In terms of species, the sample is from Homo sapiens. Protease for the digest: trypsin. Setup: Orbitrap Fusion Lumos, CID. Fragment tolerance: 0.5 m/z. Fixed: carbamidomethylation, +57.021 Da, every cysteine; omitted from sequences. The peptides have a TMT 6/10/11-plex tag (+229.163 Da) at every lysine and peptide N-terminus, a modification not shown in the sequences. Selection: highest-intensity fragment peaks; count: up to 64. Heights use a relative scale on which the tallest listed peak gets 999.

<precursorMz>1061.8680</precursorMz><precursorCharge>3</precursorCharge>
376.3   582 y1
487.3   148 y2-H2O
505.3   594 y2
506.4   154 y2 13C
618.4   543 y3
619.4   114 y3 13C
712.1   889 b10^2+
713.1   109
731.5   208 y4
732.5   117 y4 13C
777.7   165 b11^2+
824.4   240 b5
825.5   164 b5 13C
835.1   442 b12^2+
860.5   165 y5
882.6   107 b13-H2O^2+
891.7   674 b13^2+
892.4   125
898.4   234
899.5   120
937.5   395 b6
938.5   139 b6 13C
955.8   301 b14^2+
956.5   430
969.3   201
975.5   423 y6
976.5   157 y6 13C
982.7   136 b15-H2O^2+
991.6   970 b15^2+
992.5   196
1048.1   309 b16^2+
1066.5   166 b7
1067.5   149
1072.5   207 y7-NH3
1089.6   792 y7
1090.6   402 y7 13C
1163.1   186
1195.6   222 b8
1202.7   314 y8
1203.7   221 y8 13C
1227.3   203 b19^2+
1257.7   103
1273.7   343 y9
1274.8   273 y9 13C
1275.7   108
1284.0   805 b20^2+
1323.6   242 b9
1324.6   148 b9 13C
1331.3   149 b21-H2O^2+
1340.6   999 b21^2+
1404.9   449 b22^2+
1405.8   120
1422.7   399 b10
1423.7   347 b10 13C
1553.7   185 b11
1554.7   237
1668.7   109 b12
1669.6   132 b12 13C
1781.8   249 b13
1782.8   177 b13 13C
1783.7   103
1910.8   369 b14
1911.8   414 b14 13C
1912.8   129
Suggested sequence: TTCTMLEEQVMDLEALNDELLEK (99%)
Mods: only the fixed ones | Elemental formula: C129[13C]8H229N29[15N]2O48S3 | From protein: Citron Rho-interacting kinase (CIT, O14578) | Location: 1017-1039 | Taxon: Homo sapiens | Order not shown by the fragments: T1-M5